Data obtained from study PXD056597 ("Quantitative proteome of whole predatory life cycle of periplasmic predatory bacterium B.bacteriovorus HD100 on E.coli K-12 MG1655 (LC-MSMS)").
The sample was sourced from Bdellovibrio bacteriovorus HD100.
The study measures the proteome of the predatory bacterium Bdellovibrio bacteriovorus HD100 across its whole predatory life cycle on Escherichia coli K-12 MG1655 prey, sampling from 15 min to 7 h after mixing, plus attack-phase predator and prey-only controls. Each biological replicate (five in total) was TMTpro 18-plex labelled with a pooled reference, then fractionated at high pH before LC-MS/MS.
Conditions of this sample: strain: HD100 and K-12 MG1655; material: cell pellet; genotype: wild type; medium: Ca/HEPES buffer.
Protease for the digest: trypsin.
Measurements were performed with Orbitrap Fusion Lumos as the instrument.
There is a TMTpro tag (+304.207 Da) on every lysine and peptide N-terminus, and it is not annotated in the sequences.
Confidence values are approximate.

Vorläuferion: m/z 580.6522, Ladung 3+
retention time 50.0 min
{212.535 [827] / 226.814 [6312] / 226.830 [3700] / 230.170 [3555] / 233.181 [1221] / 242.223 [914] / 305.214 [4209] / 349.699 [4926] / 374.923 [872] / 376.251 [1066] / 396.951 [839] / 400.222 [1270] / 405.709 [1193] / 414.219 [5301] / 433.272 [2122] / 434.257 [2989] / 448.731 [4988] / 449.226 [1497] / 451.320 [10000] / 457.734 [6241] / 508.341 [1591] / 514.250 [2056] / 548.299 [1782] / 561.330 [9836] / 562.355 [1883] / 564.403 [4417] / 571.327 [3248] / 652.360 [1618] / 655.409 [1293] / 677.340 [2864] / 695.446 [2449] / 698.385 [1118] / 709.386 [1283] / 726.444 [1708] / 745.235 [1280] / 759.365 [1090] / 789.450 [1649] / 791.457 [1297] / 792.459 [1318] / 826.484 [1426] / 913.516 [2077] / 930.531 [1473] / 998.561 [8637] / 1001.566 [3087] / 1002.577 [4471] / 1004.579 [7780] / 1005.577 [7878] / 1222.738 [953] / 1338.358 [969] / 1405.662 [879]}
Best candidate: GAQHESMMLK (high, 99%)
Error: -0.4 ppm; Bond coverage: 8 of 9; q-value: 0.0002; Taxon: Bdellovibrio bacteriovorus; Observed mass: 1738.935 Da; Residues whose order the peaks leave open: G1-A2
Marked peaks: 305.214 [whole tag] | 349.699 [b4(2+)] | 405.709 [b5-NH3(2+)] | 414.219 [b5(2+)] | 433.272 [b2] | 448.731 [b6-H2O(2+)] | 449.226 [b6-NH3(2+)] | 451.320 [y1] | 457.734 [b6(2+)] | 514.250 [b7-H2O(2+)] | 561.330 [b3] | 564.403 [y2] | 695.446 [y3] | 698.385 [b4] | 826.484 [y4] | 913.516 [y5]